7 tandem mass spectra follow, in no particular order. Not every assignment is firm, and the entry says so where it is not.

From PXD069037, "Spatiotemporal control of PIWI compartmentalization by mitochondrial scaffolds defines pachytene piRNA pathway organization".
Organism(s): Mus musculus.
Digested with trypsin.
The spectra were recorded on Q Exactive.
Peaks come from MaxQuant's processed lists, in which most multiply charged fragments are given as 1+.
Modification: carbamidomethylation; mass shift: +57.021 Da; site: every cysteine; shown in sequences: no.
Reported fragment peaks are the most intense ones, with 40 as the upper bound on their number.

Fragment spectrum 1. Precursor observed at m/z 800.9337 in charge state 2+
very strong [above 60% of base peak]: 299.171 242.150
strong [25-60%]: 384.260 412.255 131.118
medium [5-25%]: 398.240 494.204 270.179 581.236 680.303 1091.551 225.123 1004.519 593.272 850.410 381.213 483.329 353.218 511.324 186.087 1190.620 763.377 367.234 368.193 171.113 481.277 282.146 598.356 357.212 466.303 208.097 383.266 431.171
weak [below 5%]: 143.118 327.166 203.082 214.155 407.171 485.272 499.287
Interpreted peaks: no ion series assigned
Best candidate: none found

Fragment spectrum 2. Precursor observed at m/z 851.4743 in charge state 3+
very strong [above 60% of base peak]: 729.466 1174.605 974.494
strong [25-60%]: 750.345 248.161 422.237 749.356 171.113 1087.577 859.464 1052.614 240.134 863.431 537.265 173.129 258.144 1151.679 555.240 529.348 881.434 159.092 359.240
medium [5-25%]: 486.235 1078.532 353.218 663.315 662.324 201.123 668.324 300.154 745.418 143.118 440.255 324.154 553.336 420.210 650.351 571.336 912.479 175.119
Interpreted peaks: 143.118 (int LG-CO) | 171.113 (int LG) | 173.129 (int LS-CO) | 175.119 (y1) | 201.123 (int LS) | 300.154 (int EGI) | 324.154 (int PPE) | 359.240 (y3) | 529.348 (y5) | 537.265 (int PPEVN) | 650.351 (int PPEVNL) | 729.466 (b7) | 745.418 (y7) | 859.464 (y8) | 912.479 (y17++) | 974.494 (y9) | 1052.614 (b10) | 1087.577 (y10) | 1151.679 (b11) | 1174.605 (y11)
Best candidate: KLGGLFLPPEVNLSLDNSEGILAR
Est. probability: 90%
Backbone bonds with an ion: 11 of 23; Organism: Mus musculus; Order not fixed by the main ion series: K1-L7, P8-E10, N12-L13, S18-E19, G20-I21, L22-A23

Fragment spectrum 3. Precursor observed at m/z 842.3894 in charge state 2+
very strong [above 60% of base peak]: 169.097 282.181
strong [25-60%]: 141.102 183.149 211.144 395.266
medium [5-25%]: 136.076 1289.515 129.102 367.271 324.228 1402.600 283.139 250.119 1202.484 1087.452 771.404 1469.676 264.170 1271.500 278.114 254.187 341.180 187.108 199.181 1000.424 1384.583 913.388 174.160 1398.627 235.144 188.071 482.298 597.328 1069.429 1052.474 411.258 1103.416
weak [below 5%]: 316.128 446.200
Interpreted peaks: no ion series assigned
Best candidate: no reliable match

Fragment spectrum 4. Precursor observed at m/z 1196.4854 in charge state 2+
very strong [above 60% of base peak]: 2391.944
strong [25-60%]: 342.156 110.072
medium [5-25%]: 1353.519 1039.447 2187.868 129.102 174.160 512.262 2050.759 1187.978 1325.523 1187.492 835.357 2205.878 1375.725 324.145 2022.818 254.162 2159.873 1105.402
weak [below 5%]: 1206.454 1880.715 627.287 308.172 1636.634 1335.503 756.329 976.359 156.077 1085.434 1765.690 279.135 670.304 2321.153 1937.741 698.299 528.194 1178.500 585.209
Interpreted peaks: 110.072 (H immonium) | 254.162 (b2) | 308.172 (int GLH) | 324.145 (y2-H2O) | 342.156 (y2) | 512.262 (y4) | 528.194 (int PGEED) | 627.287 (y5) | 756.329 (y6) | 976.359 (b8) | 1039.447 (y9) | 1085.434 (b19-H2O++) | 1105.402 (b9) | 1187.978 (parent-NH3++) | 1206.454 (b10) | 1325.523 (a11) | 1335.503 (b11-H2O) | 1353.519 (b11) | 1636.634 (b14) | 1765.690 (b15) | 1880.715 (b16) | 1937.741 (b17) | 2159.873 (a19) | 2187.868 (b19) | 2391.944 (parent)
Best candidate: RPSECGCEETFPGEEDGLHW
Est. probability: 99%
Backbone bonds with an ion: 11 of 19; Organism: Mus musculus; Order not fixed by the main ion series: R1-P2, S3-E8, P12-E14

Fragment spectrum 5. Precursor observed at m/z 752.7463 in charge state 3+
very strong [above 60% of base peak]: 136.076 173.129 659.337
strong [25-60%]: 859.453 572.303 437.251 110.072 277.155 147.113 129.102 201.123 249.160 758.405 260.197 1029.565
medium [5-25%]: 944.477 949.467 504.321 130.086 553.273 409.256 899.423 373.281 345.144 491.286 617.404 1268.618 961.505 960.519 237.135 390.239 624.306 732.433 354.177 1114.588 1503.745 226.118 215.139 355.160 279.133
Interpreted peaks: 129.102 (y1-H2O) | 130.086 (y1-NH3) | 136.076 (Y immonium) | 147.113 (y1) | 201.123 (y2-NH3) | 215.139 (int LT) | 226.118 (int PQ) | 249.160 (a2) | 277.155 (b2) | 354.177 (int PQQ) | 355.160 (int PEQ) | 390.239 (b3) | 491.286 (b4) | 553.273 (int PQQAQ) | 572.303 (y5) | 624.306 (int PQQAQA) | 659.337 (y6) | 758.405 (y7) | 859.453 (y8) | 1029.565 (y10) | 1114.588 (b10)
Best candidate: IYLTPQQAQALGITVSPEQAK
Est. probability: 99%
Backbone bonds with an ion: 10 of 20; Organism: Mus musculus; Order not fixed by the main ion series: I1-Y2, P5-A10, G12-I13, P17-A20

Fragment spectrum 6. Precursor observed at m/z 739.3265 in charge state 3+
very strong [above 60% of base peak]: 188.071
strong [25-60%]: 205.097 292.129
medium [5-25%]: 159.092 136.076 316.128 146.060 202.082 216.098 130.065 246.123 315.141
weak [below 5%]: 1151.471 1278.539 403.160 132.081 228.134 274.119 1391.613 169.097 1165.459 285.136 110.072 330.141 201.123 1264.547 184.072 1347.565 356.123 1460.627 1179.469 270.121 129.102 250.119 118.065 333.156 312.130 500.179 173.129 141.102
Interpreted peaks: no ion series assigned
Best candidate: no confident match

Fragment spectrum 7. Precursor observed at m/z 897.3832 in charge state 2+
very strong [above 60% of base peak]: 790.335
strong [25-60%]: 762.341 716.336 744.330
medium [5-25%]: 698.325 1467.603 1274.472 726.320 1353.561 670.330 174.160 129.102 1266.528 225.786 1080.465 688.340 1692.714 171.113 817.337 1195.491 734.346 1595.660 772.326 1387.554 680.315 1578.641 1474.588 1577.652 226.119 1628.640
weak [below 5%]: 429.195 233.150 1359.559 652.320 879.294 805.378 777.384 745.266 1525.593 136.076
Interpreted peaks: no ion series assigned
Best candidate: no reliable match